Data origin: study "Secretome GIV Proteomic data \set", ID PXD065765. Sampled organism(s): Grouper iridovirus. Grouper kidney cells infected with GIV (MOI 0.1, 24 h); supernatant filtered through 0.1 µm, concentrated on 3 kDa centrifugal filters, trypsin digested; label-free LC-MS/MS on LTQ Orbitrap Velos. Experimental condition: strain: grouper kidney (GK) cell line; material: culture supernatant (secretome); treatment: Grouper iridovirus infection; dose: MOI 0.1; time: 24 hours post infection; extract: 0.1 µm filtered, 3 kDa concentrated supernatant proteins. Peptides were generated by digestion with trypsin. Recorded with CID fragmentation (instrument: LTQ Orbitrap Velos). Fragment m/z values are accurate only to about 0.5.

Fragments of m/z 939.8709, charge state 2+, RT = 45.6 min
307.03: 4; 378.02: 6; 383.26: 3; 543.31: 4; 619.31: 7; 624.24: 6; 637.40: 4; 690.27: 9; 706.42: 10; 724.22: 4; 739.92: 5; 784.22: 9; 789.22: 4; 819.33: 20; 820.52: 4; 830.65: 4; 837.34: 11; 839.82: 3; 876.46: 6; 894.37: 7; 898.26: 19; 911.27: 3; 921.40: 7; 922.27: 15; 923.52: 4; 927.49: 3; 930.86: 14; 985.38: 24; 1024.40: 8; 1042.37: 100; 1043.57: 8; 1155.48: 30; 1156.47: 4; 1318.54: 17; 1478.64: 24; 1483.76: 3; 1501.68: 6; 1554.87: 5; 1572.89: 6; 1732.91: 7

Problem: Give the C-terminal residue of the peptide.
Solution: K, lysine.

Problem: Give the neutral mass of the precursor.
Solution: The m/z less the proton mass (1.00728), all multiplied by 2, is 1877.727 Da.

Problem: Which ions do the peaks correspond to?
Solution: 307.03 = y2 +C(cam)K | 378.02 = y3 +A | 624.24 = y5 +DM | 784.22 = y6 +C(cam) | 898.26 = y7 +N | 985.38 = y8 +S | 1042.37 = y9 +G | 1155.48 = y10 +L | 1318.54 = y11 +Y | 1478.64 = y12 +C(cam) | 739.92 = y12++ | 789.22 = y13++ +V | 839.82 = y14++ +T | 724.22 = b6 | 837.34 = b7 +L | 894.37 = b8 +G | 1501.68 = b13 | 1024.40 = y9-H2O | 383.26 = b4-H2O | 543.31 = b5-H2O | 706.42 = b6-H2O | 819.33 = b7-H2O | 876.46 = b8-H2O | 1483.76 = b13-H2O | 930.86 = prec-H2O++ | 820.52 = b7-H2O 13C | 1043.57 = y9 13C | 1156.47 = y10 13C

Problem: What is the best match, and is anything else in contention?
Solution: AETVC(cam)YLGSNC(cam)DMAC(cam)K [90%]

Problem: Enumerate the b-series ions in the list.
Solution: b6, b7, b8 and b13.

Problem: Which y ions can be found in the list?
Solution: y2, y3, y5, y6, y7, y8, y9, y10, y11, y12, y13 and y14.

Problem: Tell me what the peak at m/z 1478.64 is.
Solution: You are looking at y12 at m/z 1478.64, which corresponds to the last 12 residues (CYLGSNCDMACK), charge 1+.

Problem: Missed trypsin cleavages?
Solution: No missed sites.